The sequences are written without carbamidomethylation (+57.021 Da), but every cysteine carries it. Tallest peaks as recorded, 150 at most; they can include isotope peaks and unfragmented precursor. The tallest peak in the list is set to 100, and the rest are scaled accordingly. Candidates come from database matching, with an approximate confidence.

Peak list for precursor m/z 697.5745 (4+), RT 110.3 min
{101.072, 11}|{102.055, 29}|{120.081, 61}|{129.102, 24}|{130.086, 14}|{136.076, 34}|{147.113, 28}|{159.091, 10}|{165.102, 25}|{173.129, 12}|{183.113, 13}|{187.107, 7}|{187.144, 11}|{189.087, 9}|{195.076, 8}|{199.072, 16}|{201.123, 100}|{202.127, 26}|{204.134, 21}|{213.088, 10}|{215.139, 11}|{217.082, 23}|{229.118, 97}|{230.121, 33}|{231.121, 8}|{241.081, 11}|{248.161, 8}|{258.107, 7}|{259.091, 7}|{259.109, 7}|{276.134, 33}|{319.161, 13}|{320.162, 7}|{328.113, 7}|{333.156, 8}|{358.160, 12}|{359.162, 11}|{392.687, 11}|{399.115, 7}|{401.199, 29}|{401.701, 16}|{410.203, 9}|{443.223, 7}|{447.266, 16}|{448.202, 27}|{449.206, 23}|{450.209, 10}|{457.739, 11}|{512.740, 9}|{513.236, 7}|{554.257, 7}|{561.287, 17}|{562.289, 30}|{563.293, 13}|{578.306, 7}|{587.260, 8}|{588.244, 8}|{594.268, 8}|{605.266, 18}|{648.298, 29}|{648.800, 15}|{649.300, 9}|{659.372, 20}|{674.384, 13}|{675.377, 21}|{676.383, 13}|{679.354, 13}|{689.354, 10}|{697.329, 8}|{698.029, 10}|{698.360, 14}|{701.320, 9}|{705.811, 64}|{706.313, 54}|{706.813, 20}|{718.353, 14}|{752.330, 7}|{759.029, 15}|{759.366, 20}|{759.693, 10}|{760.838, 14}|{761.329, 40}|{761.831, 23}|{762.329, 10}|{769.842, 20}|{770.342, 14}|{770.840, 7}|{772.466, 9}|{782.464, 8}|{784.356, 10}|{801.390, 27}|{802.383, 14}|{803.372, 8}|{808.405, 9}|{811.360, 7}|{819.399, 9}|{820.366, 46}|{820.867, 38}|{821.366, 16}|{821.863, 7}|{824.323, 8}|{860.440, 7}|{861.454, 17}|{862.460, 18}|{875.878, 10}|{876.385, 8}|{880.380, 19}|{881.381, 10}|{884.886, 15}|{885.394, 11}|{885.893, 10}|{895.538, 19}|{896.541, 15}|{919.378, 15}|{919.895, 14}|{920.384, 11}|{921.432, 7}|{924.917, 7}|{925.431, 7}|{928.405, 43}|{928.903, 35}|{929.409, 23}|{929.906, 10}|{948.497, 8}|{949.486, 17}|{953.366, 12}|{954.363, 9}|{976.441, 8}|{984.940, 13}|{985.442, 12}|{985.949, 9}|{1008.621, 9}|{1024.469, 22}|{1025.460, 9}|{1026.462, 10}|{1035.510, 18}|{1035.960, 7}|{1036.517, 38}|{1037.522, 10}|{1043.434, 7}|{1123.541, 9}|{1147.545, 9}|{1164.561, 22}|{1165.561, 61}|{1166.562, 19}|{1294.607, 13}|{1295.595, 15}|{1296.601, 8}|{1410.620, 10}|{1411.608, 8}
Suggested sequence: FQGASNLTLSETQN(deam)GDVSEETMGSRK
Estimated probability: 99%
Molecular formula: C113H183N33O47S
Calculated mass: 2786.2665 Da
Precursor mass error: +0.9 ppm
Species: Homo sapiens
Matched peaks: y13 2+ = 705.811 | Imm-F = 120.081 | y13 2+ iso1 = 706.313 | y15 2+ = 820.366 | y17 2+ = 928.405 | y14-NH3 2+ = 761.329 | y15 2+ iso1 = 820.867 | y17 2+ iso1 = 928.903 | b2 = 276.134 | Imm-E = 102.055 | y12 2+ = 648.298 | y1 = 147.113 | b8-H2O = 801.390 | y1-H2O = 129.102 | y17 2+ iso2 = 929.409 | y14-NH3 2+ iso1 = 761.831 | y9 = 1024.469 | y14 2+ = 769.842 | y13 2+ iso2 = 706.813 | b6 = 605.266 | y5-NH3 = 561.287 | y15 2+ iso2 = 821.366 | y4 = 447.266 | y12 = 1295.595 | y12 2+ iso1 = 648.800 | y16 2+ = 884.886 | b7 = 718.353 | y17-NH3 2+ = 919.895 | y14 2+ iso1 = 770.342 | y1-NH3 = 130.086 | y14-H2O 2+ = 760.838 | y18 2+ = 984.940 | y6 = 679.354 | y18 2+ iso1 = 985.442 | y16 2+ iso1 = 885.394 | Imm-Q = 101.072 | y13 = 1410.620 | y19-H2O 2+ = 1026.462 | y17 2+ iso3 = 929.906 | y14-NH3 2+ iso2 = 762.329 | y16 2+ iso2 = 885.893 | y16-H2O 2+ = 875.878 | y7 = 808.405 | b8 = 819.399 | y10 = 1123.541 | b7-NH3 = 701.320 | y9 2+ = 512.740 | y18 2+ iso2 = 985.949 | y12 2+ iso2 = 649.300 | b3 = 333.156 | b6-H2O = 587.260 | y18-NH3 2+ = 976.441 | y12 iso1 = 1296.601 | y16-H2O 2+ iso1 = 876.385 | b6-NH3 = 588.244 | y15 2+ iso3 = 821.863 | y14 2+ iso2 = 770.840 | y9 2+ iso1 = 513.236 | y5 = 578.306 | y15-H2O 2+ = 811.360 | b2-NH3 = 259.109

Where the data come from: The sample derives from Homo sapiens. The sample: material: colorectal tissue, microdissected cells (FFPE); clinical group: adenoma. Digestion enzyme: trypsin. The data were collected using HCD fragmentation.